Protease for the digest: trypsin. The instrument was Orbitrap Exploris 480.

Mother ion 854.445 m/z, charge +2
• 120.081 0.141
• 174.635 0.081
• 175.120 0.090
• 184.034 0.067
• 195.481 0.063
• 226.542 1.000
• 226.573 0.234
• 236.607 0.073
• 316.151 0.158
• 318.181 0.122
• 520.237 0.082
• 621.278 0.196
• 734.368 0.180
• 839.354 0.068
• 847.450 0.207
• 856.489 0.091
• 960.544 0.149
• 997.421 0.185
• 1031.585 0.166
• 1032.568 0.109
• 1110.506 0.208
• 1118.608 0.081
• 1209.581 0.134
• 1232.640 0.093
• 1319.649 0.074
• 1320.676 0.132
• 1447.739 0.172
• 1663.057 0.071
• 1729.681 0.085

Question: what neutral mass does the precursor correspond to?
First m/z − 1.00728, then × 2: 1706.875 Da.

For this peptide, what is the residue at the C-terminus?
Arginine, R.

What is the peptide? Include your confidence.
IFGASNSALLLTAC[Carbamidomethyl]GGR
Probability correct: 99%

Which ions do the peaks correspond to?
ion	m/z
y1	175.12
y5	520.24
y6	621.28
y7	734.37
y8	847.45
y9	960.54
y10	1031.59
y11	1118.61
y12	1232.64
y13	1319.65
y15	1447.74
b3	318.18
imm F	120.08
Further peaks fit a co-eluting peptide: SIDLAVISADEEGYAR, 2+, precursor 854.92. Ions: b3 316.15, y7 839.35, y9 997.42, y10 1110.51, y11 1209.58